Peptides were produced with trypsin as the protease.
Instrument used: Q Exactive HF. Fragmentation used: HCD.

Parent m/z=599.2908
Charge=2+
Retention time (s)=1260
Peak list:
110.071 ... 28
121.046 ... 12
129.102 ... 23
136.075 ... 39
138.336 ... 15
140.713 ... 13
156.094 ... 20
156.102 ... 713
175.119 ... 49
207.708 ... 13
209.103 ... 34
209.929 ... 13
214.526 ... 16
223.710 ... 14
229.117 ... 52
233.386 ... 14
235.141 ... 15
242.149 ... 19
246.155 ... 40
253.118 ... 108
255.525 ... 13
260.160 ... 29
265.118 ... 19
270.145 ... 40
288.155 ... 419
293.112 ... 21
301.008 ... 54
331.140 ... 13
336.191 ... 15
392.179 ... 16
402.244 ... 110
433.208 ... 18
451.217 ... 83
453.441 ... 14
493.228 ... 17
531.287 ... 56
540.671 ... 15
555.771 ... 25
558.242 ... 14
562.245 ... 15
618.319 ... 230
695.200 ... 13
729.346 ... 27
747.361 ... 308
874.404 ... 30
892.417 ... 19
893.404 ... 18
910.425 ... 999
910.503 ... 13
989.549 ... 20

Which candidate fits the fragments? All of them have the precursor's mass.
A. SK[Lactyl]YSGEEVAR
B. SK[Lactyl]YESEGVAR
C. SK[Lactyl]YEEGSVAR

Answer: B

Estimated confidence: 90%
What each peak is:
- imm(Y), 136.08
- y1, 175.12
- y2, 246.16
- a2, 260.16
- internal YE-CO, 265.12
- b2-H2O, 270.15
- b2, 288.16
- internal YE, 293.11
- y4, 402.24
- b3-H2O, 433.21
- b3, 451.22
- internal K[Lactyl]YE, 493.23
- y5, 531.29
- y9²⁺, 555.77
- b4-H2O, 562.25
- y6, 618.32
- y7-H2O, 729.35
- y7, 747.36
- y8-H2O, 892.42
- y8-NH3, 893.40
- y8, 910.43